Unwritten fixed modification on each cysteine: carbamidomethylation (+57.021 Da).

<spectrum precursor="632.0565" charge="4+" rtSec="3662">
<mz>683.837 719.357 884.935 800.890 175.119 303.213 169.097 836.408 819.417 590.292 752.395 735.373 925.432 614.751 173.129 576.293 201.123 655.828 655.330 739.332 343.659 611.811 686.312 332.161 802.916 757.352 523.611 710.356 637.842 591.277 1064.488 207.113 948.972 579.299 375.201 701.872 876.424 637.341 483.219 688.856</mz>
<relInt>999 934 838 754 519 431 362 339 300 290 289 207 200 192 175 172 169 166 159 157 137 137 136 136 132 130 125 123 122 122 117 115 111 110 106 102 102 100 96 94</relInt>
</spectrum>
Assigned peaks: y12++ (683.837), y13++ (719.357), y16++ (884.935), y14++ (800.890), y1 (175.119), y2 (303.213), internal PA (169.097), y15++ (836.408), y16+++ (590.292), b11 (925.432), y9++ (576.293), y11++ 13C (655.828), y11++ (655.330), b9-H2O (739.332), y10++ (611.811), b8 (686.312), internal PAY (332.161), b9 (757.352), y13-H2O++ (710.356), y18++ (948.972), y16-NH3++ (876.424), b6-H2O (483.219)
Suggested sequence: SSGPATQGAPAYAGSAASERFEEKR - confident, 99%
Formula: C106H165N33O39
Organism: Ruegeria pomeroyi
Residues whose order the peaks leave open: S1-Q7, A17-E23

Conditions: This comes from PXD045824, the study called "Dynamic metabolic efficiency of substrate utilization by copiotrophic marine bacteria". The study covers Alteromonas macleodii and Ruegeria pomeroyi DSS-3. Conditions of this sample: strain: DSS-3; material: cells; medium: acetate. The digest was prepared with trypsin. Instrument for these spectra: Orbitrap Fusion.